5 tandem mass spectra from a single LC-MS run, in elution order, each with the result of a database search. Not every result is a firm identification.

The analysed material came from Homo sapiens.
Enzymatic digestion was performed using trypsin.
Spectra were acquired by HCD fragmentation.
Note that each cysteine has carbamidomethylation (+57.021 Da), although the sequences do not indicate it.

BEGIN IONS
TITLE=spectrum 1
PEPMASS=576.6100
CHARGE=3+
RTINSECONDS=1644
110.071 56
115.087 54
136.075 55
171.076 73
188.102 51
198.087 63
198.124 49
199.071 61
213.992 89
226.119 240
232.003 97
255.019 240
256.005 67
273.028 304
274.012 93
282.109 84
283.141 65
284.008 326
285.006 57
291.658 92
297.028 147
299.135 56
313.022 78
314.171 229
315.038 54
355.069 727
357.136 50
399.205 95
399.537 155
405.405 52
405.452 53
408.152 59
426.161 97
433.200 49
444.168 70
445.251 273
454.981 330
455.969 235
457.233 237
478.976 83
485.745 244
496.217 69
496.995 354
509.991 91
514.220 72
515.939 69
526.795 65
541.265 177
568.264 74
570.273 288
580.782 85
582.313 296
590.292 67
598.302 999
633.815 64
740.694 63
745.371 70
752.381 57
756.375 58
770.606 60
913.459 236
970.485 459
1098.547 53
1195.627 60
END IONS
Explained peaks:
  598.302 y11 2+
  970.485 y9
  582.313 y5
  570.273 parent-H2O 3+
  445.251 y4
  485.745 y9 2+
  226.119 internal PQ
  457.233 y8 2+
  913.459 y8
  541.265 y10-NH3 2+
  291.658 y5 2+
  514.220 b6-H2O
  745.371 y6
  444.168 b5-NH3
  283.141 y5-NH3 2+
  633.815 y12 2+
  198.087 b2-H2O
  199.071 b2-NH3
  756.375 y15 2+
  110.071 H immonium
  299.135 b3-H2O
  136.075 Y immonium
  1098.547 y10
  188.102 a2
  357.136 b4-NH3
  198.124 internal PQ-CO
Peptide call: QSTGSAPQGPAYHGVNR selected as M+1
Conf.: fairly confident
Next best: none

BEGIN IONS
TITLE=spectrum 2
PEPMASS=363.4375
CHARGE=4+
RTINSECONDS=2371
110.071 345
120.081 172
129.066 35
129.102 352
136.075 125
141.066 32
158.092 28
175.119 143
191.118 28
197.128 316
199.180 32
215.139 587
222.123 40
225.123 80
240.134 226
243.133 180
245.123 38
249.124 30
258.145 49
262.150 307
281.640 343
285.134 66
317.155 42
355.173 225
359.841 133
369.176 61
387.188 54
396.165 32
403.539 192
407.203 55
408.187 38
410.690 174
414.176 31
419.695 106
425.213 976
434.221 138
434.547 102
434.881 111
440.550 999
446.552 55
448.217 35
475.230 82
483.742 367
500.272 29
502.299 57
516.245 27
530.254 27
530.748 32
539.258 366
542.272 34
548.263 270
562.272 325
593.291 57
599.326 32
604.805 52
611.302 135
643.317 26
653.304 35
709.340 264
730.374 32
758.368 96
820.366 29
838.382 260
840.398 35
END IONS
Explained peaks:
  425.213 y3
  215.139 a2
  483.742 y7 2+
  539.258 y8-H2O 2+
  110.071 H immonium
  281.640 y4 2+
  562.272 y4
  262.150 y2
  548.263 y8 2+
  709.340 y5
  838.382 y6
  240.134 internal EK-H2O
  355.173 y5 2+
  403.539 y9 3+
  243.133 b2
  410.690 y6-H2O 2+
  120.081 F immonium
  175.119 y1
  136.075 Y immonium
  419.695 y6 2+
  475.230 y7-NH3 2+
  225.123 b2-H2O
  285.134 internal FH
  369.176 internal EKE-H2O
  407.203 y3-H2O
  446.552 y10 3+
  387.188 internal EKE
  604.805 y9 2+
  258.145 internal EK
  245.123 y2-NH3
  408.187 y3-NH3
  542.272 internal KEFH
  396.165 internal EFH-H2O
  414.176 internal EFH
  500.272 internal ELEK
  820.366 y6-H2O
  158.092 y1-NH3
Peptide call: LELEKEFHYSR
Conf.: confident
Next best: none
Precursor mass error: -3.0 ppm

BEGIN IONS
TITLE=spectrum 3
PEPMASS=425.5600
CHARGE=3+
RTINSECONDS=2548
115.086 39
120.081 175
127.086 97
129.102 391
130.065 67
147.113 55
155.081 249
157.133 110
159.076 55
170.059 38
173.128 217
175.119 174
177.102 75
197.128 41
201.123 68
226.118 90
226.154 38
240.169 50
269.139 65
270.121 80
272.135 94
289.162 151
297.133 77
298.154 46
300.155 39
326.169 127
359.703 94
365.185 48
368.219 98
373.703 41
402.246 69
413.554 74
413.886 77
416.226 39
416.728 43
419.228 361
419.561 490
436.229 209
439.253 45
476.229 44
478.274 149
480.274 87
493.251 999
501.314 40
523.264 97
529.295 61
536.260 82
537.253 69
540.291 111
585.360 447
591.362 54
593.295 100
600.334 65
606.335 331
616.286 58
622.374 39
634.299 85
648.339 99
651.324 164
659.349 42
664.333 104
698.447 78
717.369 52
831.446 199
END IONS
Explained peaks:
  493.251 y4
  606.335 y5
  436.229 y3
  831.446 y7
  120.081 F immonium
  175.119 y1
  651.324 b5-H2O
  289.162 y2
  326.169 b5-H2O 2+
  540.291 internal WKPQ
  523.264 b4-H2O
  272.135 y2-NH3
  226.118 internal PQ
  480.274 y8 2+
  717.369 y6-NH3
  476.229 y4-NH3
  416.226 y7 2+
  226.154 internal KP
Peptide call: Q(deam)WKPQLGFNR
Conf.: tentative
Next best: QWKPQLGFNR selected as M+1 - tentative

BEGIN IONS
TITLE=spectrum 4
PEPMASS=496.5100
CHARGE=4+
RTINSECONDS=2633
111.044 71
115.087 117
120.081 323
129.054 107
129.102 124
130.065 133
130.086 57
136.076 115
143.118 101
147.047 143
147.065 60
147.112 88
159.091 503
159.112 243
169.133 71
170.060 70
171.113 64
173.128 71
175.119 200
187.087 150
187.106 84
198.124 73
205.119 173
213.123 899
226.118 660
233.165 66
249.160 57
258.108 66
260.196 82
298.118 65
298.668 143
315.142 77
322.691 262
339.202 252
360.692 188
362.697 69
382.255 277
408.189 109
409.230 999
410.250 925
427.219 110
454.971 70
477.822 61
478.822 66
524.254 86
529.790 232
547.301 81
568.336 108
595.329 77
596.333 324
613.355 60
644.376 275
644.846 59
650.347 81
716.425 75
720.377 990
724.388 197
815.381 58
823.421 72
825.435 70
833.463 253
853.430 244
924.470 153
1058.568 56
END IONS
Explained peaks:
  409.230 y3
  720.377 y6
  410.250 b4
  226.118 internal PQ
  159.091 W immonium
  596.333 b5
  382.255 a4
  833.463 y7
  339.202 internal PQL
  853.430 b7
  529.790 y9 2+
  175.119 y1
  724.388 b6
  360.692 y6 2+
  205.119 y3 2+
  924.470 b8
  298.668 b5 2+
  427.219 b7 2+
  568.336 a5
  524.254 y4
  650.347 internal PQLPVD
  315.142 internal WQ
  198.124 internal PQ-CO
  825.435 a7
  362.697 b6 2+
  258.108 internal QE
  1058.568 y9
Peptide call: RGPVWQEAPQLPVDPHR selected as M+1
Conf.: fairly confident
Next best: none

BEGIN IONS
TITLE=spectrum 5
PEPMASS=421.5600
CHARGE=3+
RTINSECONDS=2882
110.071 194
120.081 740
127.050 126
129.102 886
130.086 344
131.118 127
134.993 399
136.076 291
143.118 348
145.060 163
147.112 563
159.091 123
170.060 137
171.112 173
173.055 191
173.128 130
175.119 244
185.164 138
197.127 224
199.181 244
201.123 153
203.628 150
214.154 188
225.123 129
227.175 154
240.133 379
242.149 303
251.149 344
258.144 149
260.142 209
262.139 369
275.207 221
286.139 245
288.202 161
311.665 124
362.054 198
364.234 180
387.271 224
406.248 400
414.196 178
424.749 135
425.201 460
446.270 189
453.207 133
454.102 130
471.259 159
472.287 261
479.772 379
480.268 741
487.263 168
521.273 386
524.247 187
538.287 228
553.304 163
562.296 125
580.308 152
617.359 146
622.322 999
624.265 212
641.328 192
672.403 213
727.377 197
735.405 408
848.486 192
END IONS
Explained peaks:
  622.322 y5
  129.102 y1-H2O
  480.268 y8-H2O 2+
  147.112 y1
  735.405 y6
  406.248 y3
  521.273 y4
  130.086 y1-NH3
  286.139 b3
  275.207 y2
  848.486 y7
  173.055 b2
  145.060 a2
  203.628 y3 2+
  258.144 a3
  424.749 y7 2+
  311.665 y5 2+
Peptide call: DGLQ(deam)LLTDMKK
Conf.: leaning
Next best: DGLQLLTDMKK selected as M+1 - doubtful